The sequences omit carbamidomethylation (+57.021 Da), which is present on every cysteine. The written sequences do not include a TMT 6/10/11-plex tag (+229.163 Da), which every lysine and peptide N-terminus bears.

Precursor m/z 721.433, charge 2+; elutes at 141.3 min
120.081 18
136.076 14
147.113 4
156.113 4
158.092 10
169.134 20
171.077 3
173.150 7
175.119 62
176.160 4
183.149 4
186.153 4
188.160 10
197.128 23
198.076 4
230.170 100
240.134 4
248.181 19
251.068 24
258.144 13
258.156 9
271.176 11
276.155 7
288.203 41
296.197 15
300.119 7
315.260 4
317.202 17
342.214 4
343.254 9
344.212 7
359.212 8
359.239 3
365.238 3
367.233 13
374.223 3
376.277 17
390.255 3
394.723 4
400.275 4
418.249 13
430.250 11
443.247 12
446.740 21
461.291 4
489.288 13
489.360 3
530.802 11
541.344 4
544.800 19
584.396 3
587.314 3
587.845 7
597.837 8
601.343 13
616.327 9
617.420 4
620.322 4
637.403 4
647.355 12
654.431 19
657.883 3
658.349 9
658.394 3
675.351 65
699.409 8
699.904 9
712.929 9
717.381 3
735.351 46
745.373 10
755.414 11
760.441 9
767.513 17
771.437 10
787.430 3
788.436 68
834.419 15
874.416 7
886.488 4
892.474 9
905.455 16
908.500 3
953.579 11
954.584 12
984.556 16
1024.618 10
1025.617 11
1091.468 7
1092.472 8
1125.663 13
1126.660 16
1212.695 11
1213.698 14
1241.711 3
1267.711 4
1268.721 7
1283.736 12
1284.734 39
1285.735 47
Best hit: STAGEIPVVAIR, secure
Chemical formula: C61[13C]4H113N16[15N]O19 | Explained intensity: 45% | Observed mass: 1440.851 Da | Cleavage: one end was not made by the enzyme | Stretches of unproven order: G4-E5, P7-V8
Peaks accounted for: 230.170: cleaved tag, 788.436: b6+, 675.351: b5+, 175.119: y1+, 288.203: y2+, 654.431: y6+, 767.513: y7+, 317.202: b1+, 1126.660: y11+ iso1, 984.556: b8+, 296.197: int PVV, 489.288: b3+, 418.249: b2+, 1125.663: y11+, 367.233: int PVVA, 647.355: a5+, 954.584: y9+ iso1, 271.176: y2-NH3+, 953.579: y9+, 1025.617: y10+ iso1, 1024.618: y10+, 158.092: y1-NH3+, 760.441: a6+, 342.214: y3-NH3+, 637.403: y6-NH3+, 461.291: a3+, 390.255: a2+, 359.239: y3+

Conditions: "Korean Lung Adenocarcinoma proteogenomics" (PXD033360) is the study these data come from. The sample was sourced from Homo sapiens. The sample: material: lung tissue; clinical group: never-smoker lung adenocarcinoma without EGFR or ALK alteration; extract: tryptic peptides, high-pH reversed-phase fraction, global proteome; fraction: 15. Protease: trypsin. These are HCD spectra acquired on Q Exactive.